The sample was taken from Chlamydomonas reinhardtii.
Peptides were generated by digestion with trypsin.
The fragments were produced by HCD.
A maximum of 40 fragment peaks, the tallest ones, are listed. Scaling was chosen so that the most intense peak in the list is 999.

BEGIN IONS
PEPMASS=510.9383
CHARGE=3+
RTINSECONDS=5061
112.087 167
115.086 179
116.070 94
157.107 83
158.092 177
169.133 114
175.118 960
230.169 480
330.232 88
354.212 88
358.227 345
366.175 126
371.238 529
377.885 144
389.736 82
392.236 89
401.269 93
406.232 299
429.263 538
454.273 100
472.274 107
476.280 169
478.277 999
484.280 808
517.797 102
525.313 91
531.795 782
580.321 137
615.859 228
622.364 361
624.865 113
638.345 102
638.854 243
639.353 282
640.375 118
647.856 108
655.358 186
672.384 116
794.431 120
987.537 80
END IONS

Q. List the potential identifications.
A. (tmt)-QAPERPAT(ph)PVR
P(correct): 99%
Competing matches: none

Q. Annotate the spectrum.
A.
175.12	y1
371.24	y3
358.23	b1
429.26	b2
655.36	b4
406.23	b5++
157.11	y1-H2O
158.09	y1-NH3
354.21	y3-NH3
454.27	y4-H3PO4
525.31	y5-H3PO4
622.36	y6-H3PO4
389.74	y7-H3PO4++
794.43	b5-NH3
531.80	b8-H3PO4++
580.32	b9-H3PO4++
330.23	a1
401.27	a2
478.28	parent-H3PO4+++
112.09	imm(R-NH3)
230.17	intact tag

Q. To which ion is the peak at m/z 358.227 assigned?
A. Peak at m/z 358.227, assigned b1: the first residue (Q), charge 1+.